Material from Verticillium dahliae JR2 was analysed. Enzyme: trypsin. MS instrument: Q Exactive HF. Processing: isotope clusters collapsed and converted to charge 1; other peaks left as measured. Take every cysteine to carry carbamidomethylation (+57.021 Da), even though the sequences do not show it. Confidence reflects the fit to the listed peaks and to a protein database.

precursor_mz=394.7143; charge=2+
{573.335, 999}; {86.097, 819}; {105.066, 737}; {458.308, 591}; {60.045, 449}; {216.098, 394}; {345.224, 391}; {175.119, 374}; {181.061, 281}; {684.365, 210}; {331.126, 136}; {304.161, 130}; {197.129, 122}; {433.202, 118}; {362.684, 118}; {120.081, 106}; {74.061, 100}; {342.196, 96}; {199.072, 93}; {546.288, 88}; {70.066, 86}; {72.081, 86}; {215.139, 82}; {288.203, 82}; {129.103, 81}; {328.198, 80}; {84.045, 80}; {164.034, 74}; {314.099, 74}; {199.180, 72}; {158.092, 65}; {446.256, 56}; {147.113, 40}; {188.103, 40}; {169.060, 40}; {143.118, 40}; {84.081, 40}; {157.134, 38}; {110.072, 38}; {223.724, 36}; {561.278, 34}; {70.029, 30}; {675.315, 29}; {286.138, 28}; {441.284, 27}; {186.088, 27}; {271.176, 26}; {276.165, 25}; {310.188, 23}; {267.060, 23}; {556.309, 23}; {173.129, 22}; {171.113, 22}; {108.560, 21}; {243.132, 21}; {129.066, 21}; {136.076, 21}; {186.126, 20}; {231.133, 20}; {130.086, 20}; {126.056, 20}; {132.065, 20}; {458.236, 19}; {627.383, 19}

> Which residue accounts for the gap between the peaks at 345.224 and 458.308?
The residue mass of leucine or isoleucine (L/I) is 113.084, which matches the gap of 113.084.

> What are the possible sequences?
SQDLGLR
Posterior probability: 90%

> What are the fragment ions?
a1+ = 60.05; imm(Q-NH3) = 84.05; imm(L/I) = 86.10; int. LG-CO = 143.12; y1-NH3+ = 158.09; int. LG = 171.11; y1+ = 175.12; a2+ = 188.10; b2-NH3+ = 199.07; b2+ = 216.10; y2-NH3+ = 271.18; int. DLG = 286.14; y2+ = 288.20; b3-NH3+ = 314.10; y3-NH3+ = 328.20; b3+ = 331.13; y6-H2O++ = 342.20; y3+ = 345.22; y4-NH3+ = 441.28; y4+ = 458.31; y5-NH3+ = 556.31; y5+ = 573.34; y6-NH3+ = 684.37

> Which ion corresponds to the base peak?
m/z 573.335, ion y5+, the last 5 residues (DLGLR), charge 1+.

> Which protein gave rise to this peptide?
Probable enoyl-CoA hydratase, mitochondrial (VDGE_03757, A0A444RKU7), residues 246 to 252; the same sequence is also encoded elsewhere (other genes: 1).

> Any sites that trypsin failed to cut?
No site was missed.

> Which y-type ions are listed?
y1, y2, y3, y4 and y5.